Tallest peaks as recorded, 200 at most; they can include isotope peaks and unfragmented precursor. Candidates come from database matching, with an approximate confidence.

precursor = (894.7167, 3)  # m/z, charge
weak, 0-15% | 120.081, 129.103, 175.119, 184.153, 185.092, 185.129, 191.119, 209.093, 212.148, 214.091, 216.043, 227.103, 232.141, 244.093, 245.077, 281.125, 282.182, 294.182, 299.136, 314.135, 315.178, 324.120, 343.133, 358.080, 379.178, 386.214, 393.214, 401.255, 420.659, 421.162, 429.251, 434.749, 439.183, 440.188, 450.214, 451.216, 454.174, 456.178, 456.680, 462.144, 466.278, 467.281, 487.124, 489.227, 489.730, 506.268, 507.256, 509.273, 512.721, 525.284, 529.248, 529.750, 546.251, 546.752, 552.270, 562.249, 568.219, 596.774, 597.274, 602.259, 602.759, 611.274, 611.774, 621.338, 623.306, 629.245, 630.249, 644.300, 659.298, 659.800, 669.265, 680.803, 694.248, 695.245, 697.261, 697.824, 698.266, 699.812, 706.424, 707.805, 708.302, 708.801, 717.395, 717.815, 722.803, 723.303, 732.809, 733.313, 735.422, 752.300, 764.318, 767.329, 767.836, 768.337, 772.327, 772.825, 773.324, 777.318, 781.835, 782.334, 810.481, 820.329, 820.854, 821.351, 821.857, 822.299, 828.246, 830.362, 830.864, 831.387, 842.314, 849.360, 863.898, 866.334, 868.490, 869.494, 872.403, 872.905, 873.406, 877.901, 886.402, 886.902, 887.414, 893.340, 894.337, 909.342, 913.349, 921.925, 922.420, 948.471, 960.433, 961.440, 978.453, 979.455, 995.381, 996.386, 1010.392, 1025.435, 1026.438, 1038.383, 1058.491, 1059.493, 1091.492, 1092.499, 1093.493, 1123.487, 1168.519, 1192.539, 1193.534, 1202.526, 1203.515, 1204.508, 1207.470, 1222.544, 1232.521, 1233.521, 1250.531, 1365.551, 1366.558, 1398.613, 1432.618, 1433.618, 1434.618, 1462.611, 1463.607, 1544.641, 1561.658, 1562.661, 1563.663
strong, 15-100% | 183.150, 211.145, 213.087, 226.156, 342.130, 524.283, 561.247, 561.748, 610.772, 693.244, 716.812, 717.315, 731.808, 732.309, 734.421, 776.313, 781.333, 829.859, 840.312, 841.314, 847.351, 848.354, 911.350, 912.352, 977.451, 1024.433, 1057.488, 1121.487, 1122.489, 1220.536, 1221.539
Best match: PKPSNPIY[Phospho]NEPDEPIAFY[Phospho]AM[Oxidation]GR
Certainty: 99%
Modified residues: phosphorylation on Y8, phosphorylation on Y18 and oxidation on M20
Calculated mass: 2681.1274 Da
Explained intensity: 92%
Bonds covered: 18 of 21
Measured neutral mass: 2681.128 Da
Fragment annotation: y7 at 911.350, y9 at 1121.487, y9^2 at 561.247, y6 at 840.312, y7-64 at 847.351, y7 isotope at 912.352, b10 at 1220.536, internal PI-28 at 183.150, internal EPD at 342.130, y9^2 isotope at 561.748, y9-64 at 1057.488, y9 isotope at 1122.489, y5 at 693.244, b10 isotope at 1221.539, b12^2 at 716.812, b10^2 at 610.772, b13^2 at 781.333, b12^2 isotope at 717.315, y6 isotope at 841.314, y6-64 at 776.313, y12^2 at 731.808, internal PI at 211.145, y8 at 1024.433, b5 at 524.283, b2 at 226.156, b8 at 977.451, b7 at 734.421, internal PD at 213.087, y7-64 isotope at 848.354, b14^2 at 829.859, y12^2 isotope at 732.309, b14^2 isotope at 830.362, b13^2 isotope at 781.835, y7^2 at 456.178, b10^2 isotope at 611.274, y9-64 isotope at 1058.491, y4 at 450.214, y9 2nd isotope at 1123.487, y7 2nd isotope at 913.349, internal PIA at 282.182, b9^2 at 546.251, internal PDEP at 439.183, b9 at 1091.492, b13 at 1561.658, b13 isotope at 1562.661, y9^2 2nd isotope at 562.249, y8 isotope at 1025.435, internal PSN at 299.136, y5-64 at 629.245, y8-64 at 960.433, internal PIY[Phospho]NE at 697.261, y5 isotope at 694.248, b8 isotope at 978.453, b12-17^2 at 708.302, b13-17^2 at 772.825, y2 at 232.141, b10 2nd isotope at 1222.544, y12^2 2nd isotope at 732.809, y6^2 at 420.659, b12^2 2nd isotope at 717.815, y9-64^2 at 529.248, b9^2 isotope at 546.752, b11^2 at 659.298, y10-18 at 1232.521, b7 isotope at 735.422, y6-64 isotope at 777.318, b9 isotope at 1092.499, y6 2nd isotope at 842.314, y12-18^2 at 722.803, internal PIY[Phospho] at 454.174, y9-64^2 isotope at 529.750, internal Y[Phospho]N at 358.080, y7^2 isotope at 456.680, b13^2 2nd isotope at 782.334, internal PSNPIY[Phospho] at 752.300, b14^2 2nd isotope at 830.864, y9-64 2nd isotope at 1059.493, internal PDEPI at 552.270, b10^2 2nd isotope at 611.774, y12 at 1462.611, b11^2 isotope at 659.800, imm(Y(ph)) at 216.043, b8^2 at 489.227, y8-64 isotope at 961.440, internal EPD isotope at 343.133, b13-18^2 at 772.327, internal Y[Phospho]NE at 487.124, b10-17 at 1203.515, b12 at 1432.618, internal EPD-18 at 324.120, y12 isotope at 1463.607, b13 2nd isotope at 1563.663, y10-18 isotope at 1233.521, internal PI-28 isotope at 184.153, y12-64^2 at 699.812, a7 at 706.424, b14-17^2 at 821.351, y1 at 175.119, b15^2 isotope at 886.902, b15^2 at 886.402, internal NE at 244.093, b12 isotope at 1433.618, y12-18^2 isotope at 723.303, internal AFY[Phospho] at 462.144, internal NPIY[Phospho] at 568.219, y3 at 379.178, y8 2nd isotope at 1026.438, b10-17^2 at 602.259, b12-18^2 at 707.805, b13-17^2 isotope at 773.324, internal DE at 245.077, y10 at 1250.531, y6^2 isotope at 421.162, y4-64 at 386.214, b16^2 isotope at 922.420, b12-17^2 isotope at 708.801, b16^2 at 921.925, internal PS at 185.092, b5-17 at 507.256, b4-17 at 393.214, internal PSNPI at 509.273, internal PIY[Phospho]NE isotope at 698.266, y11 at 1365.551, internal EP at 227.103, y12-64 at 1398.613, b5 isotope at 525.284, internal PDEPIA at 623.306, b14-18^2 at 820.854, b10-17 isotope at 1204.508, b6 at 621.338, y7-64 2nd isotope at 849.360, internal PDEP isotope at 440.188, b14-17^2 isotope at 821.857, internal EP-18 at 209.093, b15^2 2nd isotope at 887.414, b10-17^2 isotope at 602.759, a10 at 1192.539, a10 isotope at 1193.534, y5-64 isotope at 630.249, b8 2nd isotope at 979.455, internal PD isotope at 214.091, b10-18 at 1202.526, b13-17 at 1544.641, y5 2nd isotope at 695.245, y11 isotope at 1366.558, y4 isotope at 451.216, y8^2 at 512.721, internal IA at 185.129, imm(F) at 120.081, internal PI isotope at 212.148, y12^2 3rd isotope at 733.313, b7-17 at 717.395, y3-64 at 315.178, b9 2nd isotope at 1093.493, b12 2nd isotope at 1434.618, internal PIAF at 429.251, b8^2 isotope at 489.730, internal PSN-18 at 281.125, b5-18 at 506.268

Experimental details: Conditions of this sample: run type: standard; material: synthetic phosphopeptide library; library pool: 4. These are synthetic peptides, not a digest.